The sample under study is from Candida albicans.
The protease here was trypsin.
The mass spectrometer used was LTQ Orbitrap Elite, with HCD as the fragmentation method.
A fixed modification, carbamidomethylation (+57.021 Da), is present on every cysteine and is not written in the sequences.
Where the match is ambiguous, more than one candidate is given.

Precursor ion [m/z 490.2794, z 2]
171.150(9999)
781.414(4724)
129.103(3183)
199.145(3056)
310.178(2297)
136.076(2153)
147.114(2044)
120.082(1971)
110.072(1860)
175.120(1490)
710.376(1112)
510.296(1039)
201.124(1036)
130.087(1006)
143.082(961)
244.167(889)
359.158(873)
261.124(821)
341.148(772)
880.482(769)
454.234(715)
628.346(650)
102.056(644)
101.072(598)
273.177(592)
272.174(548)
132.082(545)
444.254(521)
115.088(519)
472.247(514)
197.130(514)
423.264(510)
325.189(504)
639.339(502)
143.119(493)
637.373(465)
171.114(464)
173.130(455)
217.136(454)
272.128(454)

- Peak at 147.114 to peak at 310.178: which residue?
  The interval measures 163.064 and matches tyrosine (Y), residue mass 163.063.

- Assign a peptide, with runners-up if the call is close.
  VVAAESLYK
Chance of being right: 99%
Also possible: -

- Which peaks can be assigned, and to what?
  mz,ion
102.06,E immonium
115.09,AA-CO internal
129.10,y1-H2O
130.09,y1-NH3
136.08,Y immonium
143.08,AA internal
143.12,VA-CO internal
147.11,y1
171.11,VA internal
171.15,a2
173.13,SL-CO internal
199.15,b2
201.12,SL internal
272.13,AAE internal
310.18,y2
359.16,AAES internal
423.26,y3
510.30,y4
639.34,y5
710.38,y6
781.41,y7
880.48,y8

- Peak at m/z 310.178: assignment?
  Identity of m/z 310.178: y2 - the last 2 residues (YK), charge 1+.

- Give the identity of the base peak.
  Assignment for m/z 171.150: a2, i.e. the first 2 residues (VV), charge 1+, minus CO.